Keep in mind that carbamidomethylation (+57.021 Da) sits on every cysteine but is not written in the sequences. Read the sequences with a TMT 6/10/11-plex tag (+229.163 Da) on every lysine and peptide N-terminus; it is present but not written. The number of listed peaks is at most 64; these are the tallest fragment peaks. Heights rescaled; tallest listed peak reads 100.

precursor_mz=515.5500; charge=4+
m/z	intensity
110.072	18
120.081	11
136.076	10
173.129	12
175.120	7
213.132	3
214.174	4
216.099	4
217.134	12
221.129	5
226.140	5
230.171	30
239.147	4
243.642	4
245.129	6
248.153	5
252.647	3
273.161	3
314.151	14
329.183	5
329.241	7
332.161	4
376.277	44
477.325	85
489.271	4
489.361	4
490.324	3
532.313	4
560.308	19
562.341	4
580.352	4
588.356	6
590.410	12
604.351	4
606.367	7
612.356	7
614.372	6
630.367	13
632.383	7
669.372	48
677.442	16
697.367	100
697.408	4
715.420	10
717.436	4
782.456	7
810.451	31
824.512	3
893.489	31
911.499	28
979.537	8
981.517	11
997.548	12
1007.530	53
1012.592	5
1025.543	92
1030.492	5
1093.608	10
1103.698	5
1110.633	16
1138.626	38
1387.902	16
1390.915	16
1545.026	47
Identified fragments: 697.367 -> b4, 1025.543 -> b7, 477.325 -> y2, 1007.530 -> b7-H2O, 669.372 -> a4, 376.277 -> y1, 1138.626 -> b8, 810.451 -> b5, 893.489 -> b6-H2O, 230.171 -> tag ion, 911.499 -> b6, 560.308 -> b3, 110.072 -> H immonium, 1110.633 -> a8, 677.442 -> y4, 314.151 -> PFS-H2O internal, 590.410 -> y3, 997.548 -> a7, 217.134 -> PF-CO internal, 120.081 -> F immonium, 782.456 -> a5, 329.241 -> b1, 245.129 -> PF internal, 329.183 -> ITN internal, 216.099 -> TN internal, 332.161 -> PFS internal, 489.271 -> b2, 532.313 -> a3, 824.512 -> y5
Rank 1: VCAHITNIPFSITK
Chance of being right: 0.99
Lower-ranked matches: n/a
Modified residues: only the fixed ones | Calculated mass: 2058.1702 Da | Error: +0.4 ppm | Share of listed intensity explained: 74% | Bond coverage: 13 of 13 | From protein: RNA-binding protein 12 (RBM12, Q9NTZ6) | Position in protein: 544-557 | Protein's organism: Homo sapiens

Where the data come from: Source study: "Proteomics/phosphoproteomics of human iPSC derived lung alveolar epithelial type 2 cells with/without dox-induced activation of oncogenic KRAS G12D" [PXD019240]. The sample originates from Homo sapiens. Tryptic digestion, TMT 10-plex labelling of eight samples, pooling, basic reversed-phase HPLC into 12 fractions; each fraction analysed directly for proteome and after phosphopeptide enrichment; HCD on Q Exactive HF-X; MaxQuant/Andromeda peak lists. Sample details: strain: iPSC line with NKX2-1 GFP and SFTPC tdTomato reporters; material: iPSC-derived alveolar epithelial type 2 cells; genotype: doxycycline-inducible KRAS G12D in AAVS1; extract: whole proteome; tmt mix: doxycycline vs vehicle. Digestion enzyme: trypsin. The experiment used Q Exactive HF-X as its mass spectrometer. Note that fragments of known charge are reported as if singly charged.